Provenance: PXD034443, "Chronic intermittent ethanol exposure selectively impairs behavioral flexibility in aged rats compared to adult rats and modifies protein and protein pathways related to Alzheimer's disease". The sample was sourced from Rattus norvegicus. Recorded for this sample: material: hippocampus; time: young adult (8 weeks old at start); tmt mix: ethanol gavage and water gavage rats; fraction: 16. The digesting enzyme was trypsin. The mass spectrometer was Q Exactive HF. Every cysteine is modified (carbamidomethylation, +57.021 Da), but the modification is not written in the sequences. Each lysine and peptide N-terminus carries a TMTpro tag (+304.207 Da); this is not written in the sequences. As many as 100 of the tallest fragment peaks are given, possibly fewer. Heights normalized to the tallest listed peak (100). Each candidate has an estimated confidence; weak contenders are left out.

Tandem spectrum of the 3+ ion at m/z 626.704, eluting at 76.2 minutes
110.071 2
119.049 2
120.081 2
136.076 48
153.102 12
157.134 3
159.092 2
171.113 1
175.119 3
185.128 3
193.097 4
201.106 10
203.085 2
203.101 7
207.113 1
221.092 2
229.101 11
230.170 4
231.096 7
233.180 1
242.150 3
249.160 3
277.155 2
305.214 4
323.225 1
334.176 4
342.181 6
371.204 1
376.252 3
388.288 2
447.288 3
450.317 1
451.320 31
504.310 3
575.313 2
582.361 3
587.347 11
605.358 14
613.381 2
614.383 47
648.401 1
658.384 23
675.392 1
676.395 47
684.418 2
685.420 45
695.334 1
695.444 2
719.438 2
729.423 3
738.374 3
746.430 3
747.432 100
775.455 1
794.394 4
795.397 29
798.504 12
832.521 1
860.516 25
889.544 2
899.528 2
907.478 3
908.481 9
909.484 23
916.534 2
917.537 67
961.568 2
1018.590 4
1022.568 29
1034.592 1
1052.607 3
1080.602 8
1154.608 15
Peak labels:
* 451.32 = y1+ +K
* 614.38 = y2+ +Y
* 685.42 = y3+ +A
* 798.50 = y4+ +L
* 961.57 = y5+ +Y
* 1018.59 = y6+ +G
* 376.25 = b1+ +A
* 447.29 = b2+ +A
* 504.31 = b3+ +G
* 605.36 = b4+ +T
* 676.40 = b5+ +A
* 747.43 = b6+ +A
* 860.52 = b7+ +L
* 917.54 = b8+ +G
* 1080.60 = b9+ +Y
* 587.35 = b4-H2O+
* 658.38 = b5-H2O+
* 729.42 = b6-H2O+
* 899.53 = b8-H2O+
* 648.40 = a5+
* 719.44 = a6+
* 832.52 = a7+
* 889.54 = a8+
* 1052.61 = a9+
* 157.13 = internal AL-CO
* 171.11 = internal LG
* 185.13 = internal AL
* 193.10 = internal GY-CO
* 221.09 = internal GY
* 242.15 = internal ALG
* 249.16 = internal YL-CO
* 277.16 = internal YL
* 334.18 = internal LGY
* 136.08 = imm(Y)
* 305.21 = tag ion
Best hit: AAGTAALGYLAYK (secure)
Elemental formula: C75[13C]14H142N16[15N]4O23
Monoisotopic mass: 1877.0908 Da
Matched intensity: 71%
Bonds covered: 12 of 12
Measured neutral mass: 1877.090 Da
Order taken from the database: none